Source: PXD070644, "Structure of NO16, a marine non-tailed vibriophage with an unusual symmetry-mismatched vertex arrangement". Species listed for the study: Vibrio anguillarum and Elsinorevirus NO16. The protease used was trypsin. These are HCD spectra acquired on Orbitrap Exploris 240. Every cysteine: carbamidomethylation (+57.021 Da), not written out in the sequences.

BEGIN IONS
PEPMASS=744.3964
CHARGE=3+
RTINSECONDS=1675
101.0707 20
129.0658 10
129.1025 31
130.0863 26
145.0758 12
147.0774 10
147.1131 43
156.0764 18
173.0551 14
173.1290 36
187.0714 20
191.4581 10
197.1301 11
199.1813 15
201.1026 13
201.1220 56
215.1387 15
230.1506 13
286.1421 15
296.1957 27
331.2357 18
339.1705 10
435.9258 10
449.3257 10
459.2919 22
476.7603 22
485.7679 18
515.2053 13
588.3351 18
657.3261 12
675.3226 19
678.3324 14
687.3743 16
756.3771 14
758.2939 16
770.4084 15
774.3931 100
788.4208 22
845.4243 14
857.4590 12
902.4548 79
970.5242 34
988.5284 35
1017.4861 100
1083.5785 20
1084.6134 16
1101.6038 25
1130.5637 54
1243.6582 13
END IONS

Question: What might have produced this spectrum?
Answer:
  ISITKENTTIIDGAGEEQAIK (confidence 99%)

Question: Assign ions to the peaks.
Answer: 147.1131 -> y1+, 331.2357 -> y3+, 459.2919 -> y4+, 230.1506 -> y4++, 588.3351 -> y5+, 774.3931 -> y7+, 845.4243 -> y8+, 902.4548 -> y9+, 1017.4861 -> y10+, 1130.5637 -> y11+, 1243.6582 -> y12+, 201.1220 -> b2+, 988.5284 -> b9+, 1101.6038 -> b10+, 129.1025 -> y1-H2O+, 130.0863 -> y1-NH3+, 756.3771 -> y7-H2O+, 296.1957 -> b3-H2O+, 970.5242 -> b9-H2O+, 485.7679 -> b9-H2O++, 173.1290 -> a2+, 129.0658 -> internal GA, 173.0551 -> internal DG, 187.0714 -> internal GE, 197.1301 -> internal IT-H2O, 215.1387 -> internal IT, 101.0707 -> imm(Q)

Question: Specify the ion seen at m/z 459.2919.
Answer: The m/z 459.2919 peak is y4+, meaning the last 4 residues (QAIK), charge 1+.

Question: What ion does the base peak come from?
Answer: m/z 774.3931 is assigned as y7+, that is, the last 7 residues (GEEQAIK), charge 1+.

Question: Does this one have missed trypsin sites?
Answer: 1: after K5.

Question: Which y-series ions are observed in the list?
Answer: y1, y3, y4, y5, y7, y8, y9, y10, y11 and y12.